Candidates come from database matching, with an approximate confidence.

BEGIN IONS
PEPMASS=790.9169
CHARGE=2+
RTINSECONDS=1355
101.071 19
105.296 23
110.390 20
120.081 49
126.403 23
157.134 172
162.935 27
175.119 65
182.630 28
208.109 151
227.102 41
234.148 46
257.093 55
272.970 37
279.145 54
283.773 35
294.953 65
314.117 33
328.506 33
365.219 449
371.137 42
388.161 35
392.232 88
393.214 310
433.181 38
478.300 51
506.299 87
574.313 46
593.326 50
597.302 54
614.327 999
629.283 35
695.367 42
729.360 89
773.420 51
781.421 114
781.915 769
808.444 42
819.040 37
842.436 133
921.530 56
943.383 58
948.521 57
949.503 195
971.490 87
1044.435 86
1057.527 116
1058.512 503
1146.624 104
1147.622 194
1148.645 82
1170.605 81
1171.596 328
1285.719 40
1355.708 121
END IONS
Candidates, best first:
1. QPAIISQ[Deamidated]LDPVNER - 0.99
Modifications: deamidation on Q7; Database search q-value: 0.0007; From protein: ATP-dependent RNA helicase A (DHX9, Q08211); Order not fixed by the main ion series: Q1-P2, A3-I4, P10-E13
Fragment annotation:
101.07  a1
175.12  y1
208.11  b2-H2O
279.15  b3-H2O
392.23  b4-H2O
393.21  b4-NH3
506.30  b5-NH3
593.33  b6-NH3
597.30  y5-NH3
614.33  y5
729.36  y6
781.92  prec-H2O^2+
842.44  y7
949.50  b9-H2O
971.49  y8
1058.51  y9
1171.60  y10
1355.71  y12

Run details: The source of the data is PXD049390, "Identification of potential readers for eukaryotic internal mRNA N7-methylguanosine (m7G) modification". Sample origin: Homo sapiens. Conditions of this sample: strain: HepG2; material: cell lysate; extract: biotinylated RNA probe streptavidin pull-down; fraction: gel band 04. Enzyme: trypsin. The instrument used was Orbitrap Fusion Lumos.